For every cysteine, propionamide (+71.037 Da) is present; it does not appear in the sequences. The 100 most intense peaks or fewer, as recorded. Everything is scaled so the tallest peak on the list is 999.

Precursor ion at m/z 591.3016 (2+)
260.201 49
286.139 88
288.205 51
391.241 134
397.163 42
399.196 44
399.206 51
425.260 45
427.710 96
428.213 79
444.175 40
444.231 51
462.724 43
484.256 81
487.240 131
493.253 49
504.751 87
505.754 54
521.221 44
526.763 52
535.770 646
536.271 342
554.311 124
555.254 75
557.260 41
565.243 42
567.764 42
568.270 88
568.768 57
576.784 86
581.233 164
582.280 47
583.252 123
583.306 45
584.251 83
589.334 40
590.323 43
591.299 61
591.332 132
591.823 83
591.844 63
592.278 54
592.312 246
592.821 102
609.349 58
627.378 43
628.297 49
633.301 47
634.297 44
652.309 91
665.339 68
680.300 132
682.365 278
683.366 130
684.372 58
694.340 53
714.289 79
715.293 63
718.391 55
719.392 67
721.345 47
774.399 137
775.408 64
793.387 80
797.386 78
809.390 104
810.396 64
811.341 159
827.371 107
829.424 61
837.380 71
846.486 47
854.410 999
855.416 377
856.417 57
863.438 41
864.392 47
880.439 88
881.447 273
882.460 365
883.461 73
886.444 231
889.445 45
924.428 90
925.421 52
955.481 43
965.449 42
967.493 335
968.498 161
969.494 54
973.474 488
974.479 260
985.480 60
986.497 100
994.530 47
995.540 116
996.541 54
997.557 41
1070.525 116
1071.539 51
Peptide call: DVIGDQEHLR
Posterior probability: 0.99
Formula: C49H80N16O18 | Cleavages seen: 7 of 9 | Protein: Rap1 GTPase-activating protein 1 (RAP1GAP, P47736) | Organism: Homo sapiens | Neutral mass: 1180.589 Da | Specificity: one end was not made by the enzyme | Order not shown by the fragments: D1-V2, L9-R10
Annotation: 286.139 (internal IGD); 288.205 (y2+); 399.196 (y6++); 425.260 (y3+); 427.710 (y7++); 428.213 (y7++ isotope); 484.256 (y8++); 554.311 (y4+); 591.299 (parent++); 628.297 (b6+); 665.339 (y5-NH3+); 682.365 (y5+); 683.366 (y5+ isotope); 684.372 (y5+ 2nd isotope); 797.386 (y6+); 837.380 (y7-NH3+); 854.410 (y7+); 855.416 (y7+ isotope); 856.417 (y7+ 2nd isotope); 967.493 (y8+); 968.498 (y8+ isotope); 969.494 (y8+ 2nd isotope)

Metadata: Sample source (organism): Homo sapiens. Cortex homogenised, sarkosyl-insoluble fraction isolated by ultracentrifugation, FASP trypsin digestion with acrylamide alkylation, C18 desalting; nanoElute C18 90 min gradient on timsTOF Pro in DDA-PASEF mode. The sample: material: cerebral cortex; clinical group: Alzheimer disease; extract: sarkosyl-insoluble fraction. Peptides were produced with trypsin as the protease. Instrument of acquisition: timsTOF Pro.